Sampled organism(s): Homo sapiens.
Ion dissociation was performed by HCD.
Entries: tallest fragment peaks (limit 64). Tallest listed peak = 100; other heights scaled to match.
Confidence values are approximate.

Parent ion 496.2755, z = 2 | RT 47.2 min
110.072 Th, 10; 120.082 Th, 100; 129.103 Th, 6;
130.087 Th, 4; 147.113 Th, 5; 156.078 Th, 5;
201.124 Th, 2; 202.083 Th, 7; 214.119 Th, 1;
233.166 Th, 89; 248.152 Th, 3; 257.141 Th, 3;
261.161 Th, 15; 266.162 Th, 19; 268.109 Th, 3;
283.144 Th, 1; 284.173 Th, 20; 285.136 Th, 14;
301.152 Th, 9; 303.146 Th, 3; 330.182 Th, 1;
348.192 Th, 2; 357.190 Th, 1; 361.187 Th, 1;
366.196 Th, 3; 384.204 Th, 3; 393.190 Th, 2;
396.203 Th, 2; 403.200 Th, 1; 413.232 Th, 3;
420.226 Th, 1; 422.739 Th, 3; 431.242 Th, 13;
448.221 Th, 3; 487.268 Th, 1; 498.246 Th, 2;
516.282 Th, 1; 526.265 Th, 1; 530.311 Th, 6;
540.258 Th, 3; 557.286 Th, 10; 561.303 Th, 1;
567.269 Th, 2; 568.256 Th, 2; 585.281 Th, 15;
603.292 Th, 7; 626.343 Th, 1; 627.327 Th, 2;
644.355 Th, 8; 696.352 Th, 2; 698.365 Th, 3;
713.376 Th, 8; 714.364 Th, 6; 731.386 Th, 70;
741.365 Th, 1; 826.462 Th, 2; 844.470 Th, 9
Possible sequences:
1. FLSNVFHK, 99%
Mods: none; Calculated mass: 990.5287 Da; Bond coverage: 7 of 7; Source protein: Serpin B10 (SERPINB10, P48595); Organism: Homo sapiens; Observed mass: 990.536 Da; Order not shown by the fragments: none
Fragment annotation:
110.072 Th, 10 = imm(H); 120.082 Th, 100 = imm(F); 129.103 Th, 6 = y1-H2O;
130.087 Th, 4 = y1-NH3; 147.113 Th, 5 = y1; 156.078 Th, 5 = ?;
201.124 Th, 2 = internal LS; 202.083 Th, 7 = internal SN; 214.119 Th, 1 = internal NV;
233.166 Th, 89 = a2; 248.152 Th, 3 = ?; 257.141 Th, 3 = internal FH-CO;
261.161 Th, 15 = b2; 266.162 Th, 19 = y2-H2O; 268.109 Th, 3 = ?;
283.144 Th, 1 = internal SNV-H2O; 284.173 Th, 20 = y2; 285.136 Th, 14 = internal FH;
301.152 Th, 9 = internal SNV; 303.146 Th, 3 = ?; 330.182 Th, 1 = b3-H2O;
348.192 Th, 2 = b3; 357.190 Th, 1 = y6-H2O^2+; 361.187 Th, 1 = internal NVF;
366.196 Th, 3 = y6^2+; 384.204 Th, 3 = internal VFH; 393.190 Th, 2 = ?;
396.203 Th, 2 = ?; 403.200 Th, 1 = ?; 413.232 Th, 3 = y3-H2O;
420.226 Th, 1 = ?; 422.739 Th, 3 = y7^2+; 431.242 Th, 13 = y3;
448.221 Th, 3 = internal SNVF; 487.268 Th, 1 = parent-H2O^2+; 498.246 Th, 2 = internal NVFH;
516.282 Th, 1 = ?; 526.265 Th, 1 = ?; 530.311 Th, 6 = y4;
540.258 Th, 3 = ?; 557.286 Th, 10 = ?; 561.303 Th, 1 = b5;
567.269 Th, 2 = ?; 568.256 Th, 2 = ?; 585.281 Th, 15 = ?;
603.292 Th, 7 = ?; 626.343 Th, 1 = ?; 627.327 Th, 2 = y5-NH3;
644.355 Th, 8 = y5; 696.352 Th, 2 = ?; 698.365 Th, 3 = ?;
713.376 Th, 8 = y6-H2O; 714.364 Th, 6 = y6-NH3; 731.386 Th, 70 = y6;
741.365 Th, 1 = ?; 826.462 Th, 2 = y7-H2O; 844.470 Th, 9 = y7